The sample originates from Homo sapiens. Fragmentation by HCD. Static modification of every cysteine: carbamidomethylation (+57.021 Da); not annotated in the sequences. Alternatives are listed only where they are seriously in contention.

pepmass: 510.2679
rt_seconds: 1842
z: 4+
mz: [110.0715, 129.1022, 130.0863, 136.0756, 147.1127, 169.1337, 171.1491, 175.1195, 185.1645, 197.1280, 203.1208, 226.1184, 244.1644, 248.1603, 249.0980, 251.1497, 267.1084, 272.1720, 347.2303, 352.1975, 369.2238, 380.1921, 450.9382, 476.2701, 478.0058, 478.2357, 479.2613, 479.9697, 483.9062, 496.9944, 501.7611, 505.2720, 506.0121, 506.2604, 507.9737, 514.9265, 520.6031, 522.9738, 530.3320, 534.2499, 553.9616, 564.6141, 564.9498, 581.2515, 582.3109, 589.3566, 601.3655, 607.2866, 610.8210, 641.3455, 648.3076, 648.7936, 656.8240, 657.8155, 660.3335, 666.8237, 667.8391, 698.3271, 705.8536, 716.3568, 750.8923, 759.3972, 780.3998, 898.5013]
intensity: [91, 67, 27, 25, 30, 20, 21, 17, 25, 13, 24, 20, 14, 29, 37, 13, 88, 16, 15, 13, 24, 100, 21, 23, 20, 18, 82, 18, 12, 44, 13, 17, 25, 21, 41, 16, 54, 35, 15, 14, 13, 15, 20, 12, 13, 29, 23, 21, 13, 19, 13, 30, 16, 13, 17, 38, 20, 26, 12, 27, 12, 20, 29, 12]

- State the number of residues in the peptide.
  Number of residues: 18.

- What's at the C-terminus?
  K, lysine.

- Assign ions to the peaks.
  b_3: 380.1921
immonium H: 110.0715
b_2: 267.1084
b_4: 479.2613
y_1-H2O: 129.1022
y_14³⁺: 520.6031
b_2-H2O: 249.0980
y_1: 147.1127
y_2: 248.1603
y_14²⁺: 780.3998
y_5: 589.3566
y_1-NH3: 130.0863
p-NH3⁴⁺: 506.0121
y_4: 476.2701
p-NH3⁴⁺ isotope: 506.2604
y_17⁴⁺: 478.0058
y_12²⁺: 667.8391
internal VP-CO: 169.1337
b_15³⁺ isotope: 564.9498
internal PQ: 226.1184
y_9-NH3²⁺: 505.2720
b_12²⁺: 656.8240
y_3: 347.2303
b_15³⁺: 564.6141
internal VP: 197.1280
a_3: 352.1975
internal HL: 251.1497
y_11²⁺: 610.8210
y_10²⁺: 582.3109
b_12-NH3²⁺: 648.3076
y_8: 898.5013
b_13³⁺: 483.9062

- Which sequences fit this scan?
  * (ac)-SHLVPQNGHQATHLEVTK [99%]